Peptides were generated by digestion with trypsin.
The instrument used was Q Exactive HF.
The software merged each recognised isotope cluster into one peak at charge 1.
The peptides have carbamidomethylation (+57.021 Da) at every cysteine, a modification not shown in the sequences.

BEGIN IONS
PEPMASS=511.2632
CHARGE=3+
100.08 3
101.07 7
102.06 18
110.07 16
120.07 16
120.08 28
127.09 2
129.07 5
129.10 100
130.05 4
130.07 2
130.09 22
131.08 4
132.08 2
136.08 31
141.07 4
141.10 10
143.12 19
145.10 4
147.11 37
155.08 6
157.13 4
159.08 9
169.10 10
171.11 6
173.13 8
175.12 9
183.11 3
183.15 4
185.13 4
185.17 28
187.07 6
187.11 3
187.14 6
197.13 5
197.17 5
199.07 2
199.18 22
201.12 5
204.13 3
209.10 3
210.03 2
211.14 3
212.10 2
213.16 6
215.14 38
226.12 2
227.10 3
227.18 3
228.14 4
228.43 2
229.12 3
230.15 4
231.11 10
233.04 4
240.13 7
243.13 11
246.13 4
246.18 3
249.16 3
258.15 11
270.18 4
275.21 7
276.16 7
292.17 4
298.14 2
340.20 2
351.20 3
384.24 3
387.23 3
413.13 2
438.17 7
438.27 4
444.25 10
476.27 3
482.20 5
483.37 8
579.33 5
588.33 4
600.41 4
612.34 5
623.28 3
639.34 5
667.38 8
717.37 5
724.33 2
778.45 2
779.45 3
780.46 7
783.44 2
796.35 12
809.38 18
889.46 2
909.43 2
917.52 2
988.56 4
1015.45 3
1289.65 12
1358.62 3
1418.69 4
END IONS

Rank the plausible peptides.
LEGEDAHLTQYKK
Posterior probability: 99%

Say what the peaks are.
- 147.11: y1
- 275.21: y2
- 438.27: y3
- 667.38: y5
- 780.46: y6
- 917.52: y7
- 988.56: y8
- 1289.65: y11
- 1418.69: y12
- 243.13: b2
- 129.10: y1-H2O
- 130.09: y1-NH3
- 215.14: a2
- 101.07: imm. Q
- 102.06: imm. E
- 110.07: imm. H
- 136.08: imm. Y

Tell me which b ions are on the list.
b2.

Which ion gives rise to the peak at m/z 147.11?
The peak at m/z 147.11 is assigned to y1, which represents the last residue (K), charge 1+.

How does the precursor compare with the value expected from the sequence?
Calc. m/z 511.2632, error 0.0 ppm.